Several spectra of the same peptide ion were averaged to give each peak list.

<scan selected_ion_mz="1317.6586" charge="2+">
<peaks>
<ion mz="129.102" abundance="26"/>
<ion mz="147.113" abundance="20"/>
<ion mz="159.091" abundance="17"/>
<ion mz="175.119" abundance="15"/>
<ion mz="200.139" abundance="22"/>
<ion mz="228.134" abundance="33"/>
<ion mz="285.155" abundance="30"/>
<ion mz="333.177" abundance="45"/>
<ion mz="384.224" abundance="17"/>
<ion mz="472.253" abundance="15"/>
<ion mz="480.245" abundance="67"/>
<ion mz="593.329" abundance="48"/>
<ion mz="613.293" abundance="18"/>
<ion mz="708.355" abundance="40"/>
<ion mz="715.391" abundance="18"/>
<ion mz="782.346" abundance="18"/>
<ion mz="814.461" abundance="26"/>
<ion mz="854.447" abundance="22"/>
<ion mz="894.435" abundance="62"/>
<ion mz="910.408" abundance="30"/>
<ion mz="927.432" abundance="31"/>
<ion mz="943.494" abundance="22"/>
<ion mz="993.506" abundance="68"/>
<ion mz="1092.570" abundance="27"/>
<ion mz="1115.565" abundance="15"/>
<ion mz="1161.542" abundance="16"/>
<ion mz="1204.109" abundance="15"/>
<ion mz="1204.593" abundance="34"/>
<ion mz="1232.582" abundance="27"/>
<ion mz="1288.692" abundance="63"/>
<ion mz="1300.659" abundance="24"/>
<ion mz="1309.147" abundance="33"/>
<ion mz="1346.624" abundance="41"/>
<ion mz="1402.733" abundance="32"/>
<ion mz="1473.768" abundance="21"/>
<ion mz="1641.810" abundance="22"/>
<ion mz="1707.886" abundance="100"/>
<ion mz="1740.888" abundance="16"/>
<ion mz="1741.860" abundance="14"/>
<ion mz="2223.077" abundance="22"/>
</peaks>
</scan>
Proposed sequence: NIGVNDWQPHANPVVVWDIFGEK (prob. 99%)
Modified residues: none
Formula: C122H176N32O34
Calculated mass: 2633.3027 Da
Intensity explained: 85%
Bonds covered: 16 of 22
Source protein: Uncharacterized protein YjgR (yjgR, P39342)
Taxon: Escherichia coli
Annotation:
ion	m/z
y1-H2O	129.102
y1	147.113
Imm-W	159.091
a2	200.139
b2	228.134
b3	285.155
y3	333.177
b4	384.224
y4	480.245
y5	593.329
b6	613.293
y6	708.355
b7-NH3	782.346
y15²⁺	854.447
y7	894.435
b8-NH3	910.408
b8	927.432
y8	993.506
y9	1092.570
b10	1161.542
a11	1204.593
b11	1232.582
y11	1288.692
p-NH3²⁺	1309.147
b12	1346.624
y12	1402.733
y13	1473.768
b15	1641.810
y15	1707.886
b16	1740.888

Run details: Source organism: Escherichia coli. Fragmentation by HCD.